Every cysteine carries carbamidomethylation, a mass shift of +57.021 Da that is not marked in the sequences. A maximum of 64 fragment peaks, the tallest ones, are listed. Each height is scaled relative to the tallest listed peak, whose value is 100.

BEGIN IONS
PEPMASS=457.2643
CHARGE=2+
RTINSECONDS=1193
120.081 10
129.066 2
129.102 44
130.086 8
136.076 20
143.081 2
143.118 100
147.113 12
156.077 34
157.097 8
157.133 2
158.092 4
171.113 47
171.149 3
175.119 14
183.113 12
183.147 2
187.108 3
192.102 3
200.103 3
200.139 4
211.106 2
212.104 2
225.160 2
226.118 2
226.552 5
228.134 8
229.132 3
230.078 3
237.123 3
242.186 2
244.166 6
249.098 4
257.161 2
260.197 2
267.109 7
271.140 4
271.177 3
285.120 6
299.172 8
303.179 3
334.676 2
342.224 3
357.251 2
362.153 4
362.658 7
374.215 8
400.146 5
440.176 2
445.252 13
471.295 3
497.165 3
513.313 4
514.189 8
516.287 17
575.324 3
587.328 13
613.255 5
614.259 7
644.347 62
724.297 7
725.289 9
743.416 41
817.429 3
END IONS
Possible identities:
1. AVVGAAAAGAR: very strong, 99%
Mass error: -0.1 ppm
Explained intensity: 63%
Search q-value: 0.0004
Organism: Fervidobacterium pennivorans
Termini: one end was not made by the enzyme
Assignments: 129.07 GA internal | 129.10 VG-28 internal | 143.08 AA internal | 143.12 a2 | 157.10 VG internal | 158.09 y1-17 | 171.11 b2 | 175.12 y1 | 200.10 GAA internal | 228.13 VGA internal | 229.13 y2-17 | 242.19 a3 | 271.14 GAAA internal | 299.17 VGAA internal | 303.18 y3 | 374.22 y4 | 445.25 y5 | 516.29 y6 | 587.33 y7 | 644.35 y8 | 743.42 y9

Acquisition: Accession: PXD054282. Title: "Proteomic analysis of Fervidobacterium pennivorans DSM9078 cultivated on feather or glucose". Taxon: Fervidobacterium pennivorans DSM 9078. Sample conditions: strain: DSM 9078; genome: CP003260. The proteins underwent trypsin digestion. The mass spectrometer used for acquisition was Orbitrap Exploris 480.